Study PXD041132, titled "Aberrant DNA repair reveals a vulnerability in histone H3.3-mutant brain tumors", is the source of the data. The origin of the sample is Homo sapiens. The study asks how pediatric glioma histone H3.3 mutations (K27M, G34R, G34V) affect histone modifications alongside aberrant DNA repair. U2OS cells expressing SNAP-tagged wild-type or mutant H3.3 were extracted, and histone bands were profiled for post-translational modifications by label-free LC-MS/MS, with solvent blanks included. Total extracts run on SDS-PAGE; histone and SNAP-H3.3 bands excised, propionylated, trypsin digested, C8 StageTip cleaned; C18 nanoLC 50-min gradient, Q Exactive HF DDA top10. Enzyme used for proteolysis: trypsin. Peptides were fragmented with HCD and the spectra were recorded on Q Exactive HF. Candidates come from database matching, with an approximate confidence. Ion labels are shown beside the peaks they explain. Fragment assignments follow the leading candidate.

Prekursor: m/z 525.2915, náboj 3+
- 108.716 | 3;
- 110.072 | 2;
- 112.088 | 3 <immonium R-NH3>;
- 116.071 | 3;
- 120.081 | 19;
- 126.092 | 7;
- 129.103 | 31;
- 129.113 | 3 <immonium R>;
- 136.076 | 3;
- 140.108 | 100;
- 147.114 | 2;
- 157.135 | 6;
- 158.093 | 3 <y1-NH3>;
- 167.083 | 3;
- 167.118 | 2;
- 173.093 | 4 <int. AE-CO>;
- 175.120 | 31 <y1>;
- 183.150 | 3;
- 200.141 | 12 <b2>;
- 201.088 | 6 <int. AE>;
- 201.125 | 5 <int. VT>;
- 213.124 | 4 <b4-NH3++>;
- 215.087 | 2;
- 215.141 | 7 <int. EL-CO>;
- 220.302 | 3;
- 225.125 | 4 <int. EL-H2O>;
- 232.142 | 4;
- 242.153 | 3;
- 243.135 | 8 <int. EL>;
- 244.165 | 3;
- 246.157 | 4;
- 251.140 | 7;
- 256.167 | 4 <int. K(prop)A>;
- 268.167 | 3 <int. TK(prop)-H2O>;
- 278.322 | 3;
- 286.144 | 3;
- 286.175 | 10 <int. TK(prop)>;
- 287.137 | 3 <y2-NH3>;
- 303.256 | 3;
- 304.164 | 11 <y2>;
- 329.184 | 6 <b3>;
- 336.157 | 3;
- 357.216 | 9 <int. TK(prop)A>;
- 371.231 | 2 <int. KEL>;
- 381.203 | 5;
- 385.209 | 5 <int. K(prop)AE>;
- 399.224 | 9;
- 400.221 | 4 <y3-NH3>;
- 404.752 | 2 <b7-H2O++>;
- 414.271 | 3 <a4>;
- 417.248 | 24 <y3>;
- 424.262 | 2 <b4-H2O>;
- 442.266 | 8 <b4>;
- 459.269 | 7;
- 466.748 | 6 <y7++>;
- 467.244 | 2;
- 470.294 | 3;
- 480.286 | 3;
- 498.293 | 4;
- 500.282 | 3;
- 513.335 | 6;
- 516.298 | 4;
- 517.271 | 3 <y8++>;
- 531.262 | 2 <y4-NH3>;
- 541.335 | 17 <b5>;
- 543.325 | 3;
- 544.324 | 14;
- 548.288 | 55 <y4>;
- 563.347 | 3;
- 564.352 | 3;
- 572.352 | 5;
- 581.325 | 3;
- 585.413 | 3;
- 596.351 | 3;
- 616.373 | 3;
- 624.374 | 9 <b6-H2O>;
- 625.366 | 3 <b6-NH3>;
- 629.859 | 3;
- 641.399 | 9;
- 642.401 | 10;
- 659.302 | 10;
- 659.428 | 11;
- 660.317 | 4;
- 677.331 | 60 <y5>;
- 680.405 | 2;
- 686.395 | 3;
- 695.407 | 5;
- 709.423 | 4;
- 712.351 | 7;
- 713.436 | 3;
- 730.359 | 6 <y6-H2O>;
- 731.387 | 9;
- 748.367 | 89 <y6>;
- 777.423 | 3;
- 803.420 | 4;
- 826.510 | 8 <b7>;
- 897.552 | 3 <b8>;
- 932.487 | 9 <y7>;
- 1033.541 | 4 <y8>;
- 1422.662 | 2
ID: AKELVTK(prop)AEMLER (confidence 90%)
Modified residues: propionylation on K7
Calculated monoisotopic mass: 1572.8545 Da
Precursor mass error: -1.2 ppm
Matched intensity: 54%
Bonds covered: 11 of 12
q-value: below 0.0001
Source protein: Melanoma-associated antigen 4 (MAGEA4, P43358)
Precursor neutral mass: 1572.853 Da
Stretches of unproven order: A1-K2